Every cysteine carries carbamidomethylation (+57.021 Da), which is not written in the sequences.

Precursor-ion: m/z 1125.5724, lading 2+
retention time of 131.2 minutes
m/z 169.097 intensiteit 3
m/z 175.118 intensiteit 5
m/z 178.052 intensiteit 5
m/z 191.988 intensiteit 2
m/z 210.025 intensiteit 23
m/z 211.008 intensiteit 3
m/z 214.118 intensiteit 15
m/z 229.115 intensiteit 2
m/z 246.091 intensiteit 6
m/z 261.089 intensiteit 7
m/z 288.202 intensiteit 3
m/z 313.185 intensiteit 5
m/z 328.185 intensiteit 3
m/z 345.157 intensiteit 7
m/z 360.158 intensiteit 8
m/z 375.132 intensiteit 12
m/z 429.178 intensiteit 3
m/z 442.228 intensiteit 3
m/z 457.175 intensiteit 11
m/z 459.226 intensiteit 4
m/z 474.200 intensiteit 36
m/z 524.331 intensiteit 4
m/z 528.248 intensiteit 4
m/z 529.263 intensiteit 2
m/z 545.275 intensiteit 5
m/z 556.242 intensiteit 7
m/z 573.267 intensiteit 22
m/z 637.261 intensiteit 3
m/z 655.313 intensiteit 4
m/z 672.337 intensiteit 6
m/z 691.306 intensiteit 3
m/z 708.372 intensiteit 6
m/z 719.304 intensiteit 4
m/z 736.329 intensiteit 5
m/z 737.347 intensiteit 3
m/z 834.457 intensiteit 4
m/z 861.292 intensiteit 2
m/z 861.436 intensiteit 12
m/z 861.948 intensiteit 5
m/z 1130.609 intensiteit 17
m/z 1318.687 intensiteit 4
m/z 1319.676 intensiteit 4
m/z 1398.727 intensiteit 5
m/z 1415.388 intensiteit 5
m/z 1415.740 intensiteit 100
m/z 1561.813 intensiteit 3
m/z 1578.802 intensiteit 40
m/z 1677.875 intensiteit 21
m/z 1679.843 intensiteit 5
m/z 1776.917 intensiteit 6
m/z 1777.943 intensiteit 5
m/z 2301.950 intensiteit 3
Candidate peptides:
- VNMEVVYPSTPAQYFHVLR [confident]
Modifications: none | Calculated mass: 2249.1303 Da | Precursor mass error: -0.0 ppm | Share of listed intensity explained: 75% | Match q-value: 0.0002
Peaks accounted for: [(1415.740, "y12"), (1578.802, "y13"), (474.200, "b4"), (573.267, "b5"), (1677.875, "y14"), (1130.609, "y9"), (214.118, "b2"), (375.132, "internal NME"), (457.175, "b4-NH3"), (360.158, "internal MEV"), (261.089, "internal ME"), (345.157, "b3"), (556.242, "b5-NH3"), (672.337, "b6"), (246.091, "internal NM"), (708.372, "y12^2"), (545.275, "a5"), (175.118, "y1"), (834.457, "y6"), (524.331, "y4"), (655.313, "b6-NH3"), (459.226, "internal MEVV"), (1318.687, "y11"), (328.185, "internal EVV"), (288.202, "y2"), (169.097, "internal PA"), (229.115, "internal EV")]

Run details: Species in the dataset: Leishmania tarentolae and Trypanosoma cruzi cruzi. Protein cleavage by trypsin. Which instrument? Q Exactive.